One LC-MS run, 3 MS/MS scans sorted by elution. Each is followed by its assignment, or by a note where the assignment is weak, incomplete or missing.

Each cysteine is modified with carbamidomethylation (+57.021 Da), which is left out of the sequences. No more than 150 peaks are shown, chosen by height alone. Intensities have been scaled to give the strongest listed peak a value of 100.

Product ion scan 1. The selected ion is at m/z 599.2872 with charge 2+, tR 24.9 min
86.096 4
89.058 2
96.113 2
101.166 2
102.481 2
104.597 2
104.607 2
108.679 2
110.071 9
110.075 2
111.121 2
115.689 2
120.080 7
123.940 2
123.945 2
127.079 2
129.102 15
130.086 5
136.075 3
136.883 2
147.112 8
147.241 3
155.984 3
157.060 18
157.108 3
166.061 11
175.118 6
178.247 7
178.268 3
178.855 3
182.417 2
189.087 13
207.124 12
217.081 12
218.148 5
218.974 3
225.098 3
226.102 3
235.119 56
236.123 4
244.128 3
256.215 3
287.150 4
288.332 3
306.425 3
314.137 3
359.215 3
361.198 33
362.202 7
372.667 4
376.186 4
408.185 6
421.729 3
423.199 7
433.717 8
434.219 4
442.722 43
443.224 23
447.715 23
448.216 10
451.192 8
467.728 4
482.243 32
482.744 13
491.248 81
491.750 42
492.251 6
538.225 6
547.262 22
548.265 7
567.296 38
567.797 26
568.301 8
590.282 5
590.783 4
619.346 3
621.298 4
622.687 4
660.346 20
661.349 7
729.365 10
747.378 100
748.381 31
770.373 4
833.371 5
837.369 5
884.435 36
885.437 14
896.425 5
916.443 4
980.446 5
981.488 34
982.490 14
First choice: unknown

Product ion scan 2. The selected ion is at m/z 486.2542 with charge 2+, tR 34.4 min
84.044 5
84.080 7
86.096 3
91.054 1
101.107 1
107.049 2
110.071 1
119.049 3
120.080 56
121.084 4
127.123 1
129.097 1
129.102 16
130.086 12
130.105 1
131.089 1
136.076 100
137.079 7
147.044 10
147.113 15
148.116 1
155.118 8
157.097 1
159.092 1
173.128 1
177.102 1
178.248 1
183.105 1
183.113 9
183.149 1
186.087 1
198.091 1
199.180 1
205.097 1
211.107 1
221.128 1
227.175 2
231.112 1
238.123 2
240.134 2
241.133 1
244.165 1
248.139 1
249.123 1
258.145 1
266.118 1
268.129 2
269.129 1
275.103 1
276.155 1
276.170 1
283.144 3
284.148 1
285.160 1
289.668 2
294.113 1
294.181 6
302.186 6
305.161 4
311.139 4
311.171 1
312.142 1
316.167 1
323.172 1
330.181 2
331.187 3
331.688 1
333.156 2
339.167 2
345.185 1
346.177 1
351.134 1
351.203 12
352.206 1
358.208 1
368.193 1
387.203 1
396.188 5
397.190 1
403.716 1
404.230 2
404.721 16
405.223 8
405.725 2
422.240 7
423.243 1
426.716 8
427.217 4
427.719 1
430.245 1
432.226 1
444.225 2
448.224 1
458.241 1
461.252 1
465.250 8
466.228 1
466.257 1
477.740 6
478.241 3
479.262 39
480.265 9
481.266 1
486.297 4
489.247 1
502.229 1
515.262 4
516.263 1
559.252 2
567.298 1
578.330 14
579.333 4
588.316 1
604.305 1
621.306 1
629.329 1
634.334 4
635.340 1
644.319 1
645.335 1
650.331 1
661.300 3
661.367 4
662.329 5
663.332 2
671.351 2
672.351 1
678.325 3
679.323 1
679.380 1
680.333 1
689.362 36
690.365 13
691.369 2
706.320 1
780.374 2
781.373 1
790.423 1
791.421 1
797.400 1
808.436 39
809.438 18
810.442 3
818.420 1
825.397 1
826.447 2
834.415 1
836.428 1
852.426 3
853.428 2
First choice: YFT(-18.01)VGAGFK
Estimated confidence: probable
Elemental formula: C49H66N10O11
Explained intensity: 70%
Residues whose order the peaks leave open: none
Identified fragments:
immonium K-NH3	84.080
immonium K	101.107
immonium F	120.080
immonium F+i	121.084
y1-H2O	129.102
y1-NH3	130.086
y1-H2O+i	130.105
y1-NH3+i	131.089
immonium Y	136.076
immonium Y+i	137.079
y1	147.113
y1+i	148.116
int(T(-18.01)V-CO)	155.118
int(VG)	157.097
int(GF-CO)	177.102
int(T(-18.01)V)	183.113
int(GAG)	186.087
int(GF)	205.097
int(FT(-18.01))	231.112
y5^2	240.134
y2-H2O	276.170
a2	283.144
a2+i	284.148
y6^2	289.668
y2	294.181
b2	311.139
int(T(-18.01)VGA)	311.171
b2+i	312.142
int(FT(-18.01)V)	330.181
y7^2	331.187
y7^2+i	331.688
int(GAGF)	333.156
y3	351.203
y3+i	352.206
int(FT(-18.01)VG)	387.203
y4-H2O	404.230
y8^2	404.721
y8^2+i	405.223
y8^2+2i	405.725
y4	422.240
y4+i	423.243
p-NH3^2	477.740
p-NH3^2+i	478.241
y5	479.262
y5+i	480.265
y5+2i	481.266
y6	578.330
y6+i	579.333
b6	621.306
a7	650.331
y7	661.367
b7	678.325
b7+i	679.323
y8-H2O	790.423
y8-H2O+i	791.421
a8	797.400
y8	808.436
y8+i	809.438
y8+2i	810.442
b8	825.397

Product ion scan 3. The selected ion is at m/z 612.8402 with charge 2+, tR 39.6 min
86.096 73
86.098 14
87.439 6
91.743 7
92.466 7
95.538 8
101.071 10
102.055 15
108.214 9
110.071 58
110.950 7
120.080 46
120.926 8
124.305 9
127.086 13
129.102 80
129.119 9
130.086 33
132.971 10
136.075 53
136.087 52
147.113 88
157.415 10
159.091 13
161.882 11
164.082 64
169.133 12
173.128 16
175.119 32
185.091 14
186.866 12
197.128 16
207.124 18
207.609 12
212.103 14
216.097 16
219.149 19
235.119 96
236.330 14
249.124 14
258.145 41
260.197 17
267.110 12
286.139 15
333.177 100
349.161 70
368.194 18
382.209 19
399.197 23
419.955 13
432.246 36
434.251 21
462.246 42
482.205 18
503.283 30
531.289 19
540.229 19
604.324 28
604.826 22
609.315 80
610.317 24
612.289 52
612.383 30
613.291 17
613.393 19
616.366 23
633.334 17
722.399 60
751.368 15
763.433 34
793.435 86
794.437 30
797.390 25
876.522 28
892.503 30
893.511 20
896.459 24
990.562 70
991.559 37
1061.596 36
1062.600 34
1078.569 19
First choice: (+26.02)-HANLFIAVGEK
Estimated confidence: probable
Explained intensity: 69%
Residues whose order the peaks leave open: G9-E10
Identified fragments:
immonium L/I	86.096
immonium E	102.055
immonium H	110.071
immonium F	120.080
y1-H2O	129.102
y1-NH3	130.086
a1	136.087
y1	147.113
b1	164.082
a2	207.124
b2	235.119
y2-H2O	258.145
int(VGE)	286.139
y3	333.177
b3	349.161
y4	432.246
a4	434.251
b4	462.246
y5	503.283
p-NH3^2	604.324
p-NH3^2+i	604.826
b5	609.315
b5+i	610.317
y6	616.366
b6	722.399
y7	763.433
b7	793.435
b7+i	794.437
y8	876.522
b8	892.503
b8+i	893.511
y9	990.562
y9+i	991.559
y10	1061.596
y10+i	1062.600
b10	1078.569

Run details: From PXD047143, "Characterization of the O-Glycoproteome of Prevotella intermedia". The biological source of the sample is Prevotella intermedia ATCC 25611 = DSM 20706. The sample: strain: ATCC 25611. Digest: trypsin. Which instrument? Orbitrap Fusion Lumos.